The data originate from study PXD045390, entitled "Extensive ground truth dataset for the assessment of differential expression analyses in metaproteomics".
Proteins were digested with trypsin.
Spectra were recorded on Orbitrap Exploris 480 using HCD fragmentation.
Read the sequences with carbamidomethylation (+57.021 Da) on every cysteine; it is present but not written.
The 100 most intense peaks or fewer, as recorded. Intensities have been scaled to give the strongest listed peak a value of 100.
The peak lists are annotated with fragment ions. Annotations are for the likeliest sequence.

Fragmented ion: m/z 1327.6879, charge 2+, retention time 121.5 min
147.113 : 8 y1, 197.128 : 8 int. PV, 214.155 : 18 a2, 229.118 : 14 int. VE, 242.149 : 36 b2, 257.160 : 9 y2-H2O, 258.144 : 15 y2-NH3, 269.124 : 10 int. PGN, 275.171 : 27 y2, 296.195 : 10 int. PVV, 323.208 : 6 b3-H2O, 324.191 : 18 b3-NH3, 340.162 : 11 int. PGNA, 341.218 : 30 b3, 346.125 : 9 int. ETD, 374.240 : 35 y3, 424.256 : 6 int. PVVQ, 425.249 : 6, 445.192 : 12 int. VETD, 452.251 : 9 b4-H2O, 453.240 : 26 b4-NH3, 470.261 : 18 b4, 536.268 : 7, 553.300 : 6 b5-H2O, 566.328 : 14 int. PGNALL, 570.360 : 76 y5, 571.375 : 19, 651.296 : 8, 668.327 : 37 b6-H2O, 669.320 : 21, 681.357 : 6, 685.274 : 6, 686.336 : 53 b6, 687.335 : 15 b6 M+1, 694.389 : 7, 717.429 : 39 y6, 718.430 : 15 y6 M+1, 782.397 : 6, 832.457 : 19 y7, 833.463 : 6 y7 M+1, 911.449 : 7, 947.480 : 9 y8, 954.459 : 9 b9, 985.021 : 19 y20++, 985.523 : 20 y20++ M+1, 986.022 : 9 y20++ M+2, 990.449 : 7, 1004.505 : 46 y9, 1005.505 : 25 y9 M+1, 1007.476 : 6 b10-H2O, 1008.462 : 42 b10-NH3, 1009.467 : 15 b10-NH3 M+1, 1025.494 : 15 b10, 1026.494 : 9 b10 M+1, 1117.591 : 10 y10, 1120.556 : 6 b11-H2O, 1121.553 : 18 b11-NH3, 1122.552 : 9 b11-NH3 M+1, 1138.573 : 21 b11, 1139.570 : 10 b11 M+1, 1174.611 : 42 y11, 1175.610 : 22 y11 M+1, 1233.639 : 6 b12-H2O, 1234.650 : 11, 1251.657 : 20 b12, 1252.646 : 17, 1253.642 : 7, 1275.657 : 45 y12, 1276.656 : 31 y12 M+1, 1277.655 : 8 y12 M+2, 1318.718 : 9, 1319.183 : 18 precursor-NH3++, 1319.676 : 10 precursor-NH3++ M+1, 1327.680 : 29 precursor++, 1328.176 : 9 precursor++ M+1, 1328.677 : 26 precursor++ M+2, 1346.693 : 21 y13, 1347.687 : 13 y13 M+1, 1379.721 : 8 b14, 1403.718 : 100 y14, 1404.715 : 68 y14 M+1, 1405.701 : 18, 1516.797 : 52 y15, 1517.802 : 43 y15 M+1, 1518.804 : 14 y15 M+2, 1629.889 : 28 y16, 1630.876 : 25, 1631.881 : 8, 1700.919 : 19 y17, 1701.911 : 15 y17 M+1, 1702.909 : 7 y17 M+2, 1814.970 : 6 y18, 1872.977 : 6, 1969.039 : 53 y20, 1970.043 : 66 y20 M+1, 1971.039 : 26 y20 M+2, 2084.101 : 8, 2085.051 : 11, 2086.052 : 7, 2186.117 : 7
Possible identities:
1. QLVETDPGNALLGATGLGDDFPVVQK - 99%
Modified residues: none
Elemental formula: C117H188N30O40
Error: +0.5 ppm
Backbone bonds with an ion: 21 of 25
Observed mass: 2653.361 Da
Stretches of unproven order: Q1-L2, T5-D6, P7-G8, P22-V23